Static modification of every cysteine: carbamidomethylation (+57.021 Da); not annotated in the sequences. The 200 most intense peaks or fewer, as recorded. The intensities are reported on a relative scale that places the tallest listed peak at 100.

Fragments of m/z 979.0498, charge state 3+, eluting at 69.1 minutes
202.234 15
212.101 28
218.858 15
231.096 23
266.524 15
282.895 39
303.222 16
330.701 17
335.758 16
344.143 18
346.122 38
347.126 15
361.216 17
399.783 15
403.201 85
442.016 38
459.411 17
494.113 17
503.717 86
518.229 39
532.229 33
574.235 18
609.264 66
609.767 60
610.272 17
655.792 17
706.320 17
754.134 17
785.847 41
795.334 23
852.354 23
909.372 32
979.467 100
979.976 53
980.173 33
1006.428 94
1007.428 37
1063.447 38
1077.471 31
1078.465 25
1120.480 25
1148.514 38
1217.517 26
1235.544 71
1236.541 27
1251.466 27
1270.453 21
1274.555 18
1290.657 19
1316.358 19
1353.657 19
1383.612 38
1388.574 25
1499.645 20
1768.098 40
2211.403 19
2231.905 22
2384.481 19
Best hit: YGDGPYNCNGGDGGYGGGPGGPGGYNN[Deamidated]GGNR
Confidence in the match: 90%
Modifications: deamidation on N27; Calculated monoisotopic mass: 2934.1284 Da; Matched intensity: 41%; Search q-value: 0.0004; Protein match: Heterogeneous nuclear ribonucleoprotein A1b (HNRNPA1L2, A0A671X7L2); Taxon: Sparus aurata; Order not shown by the fragments: Y1-Y15, Y25-N26, G28-R31
Assignments: 403.201 is y4, 518.229 is y5, 795.334 is y7, 852.354 is y8, 909.372 is y9, 1006.428 is y10, 503.717 is y10++, 1063.447 is y11, 532.229 is y11++, 1120.480 is y12, 1217.517 is y13, 609.264 is y13++, 1274.555 is y14, 1388.574 is y16, 212.101 is GGP internal, 609.767 is y13++ isotope, 610.272 is y13++ 2nd isotope, 1007.428 is y10 isotope

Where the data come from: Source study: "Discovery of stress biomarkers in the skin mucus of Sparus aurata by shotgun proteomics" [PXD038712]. Sample: Sparus aurata. Recorded for this sample: material: skin mucus; treatment: hypoxia. Digested with trypsin. The mass spectrometer used for acquisition was Q Exactive.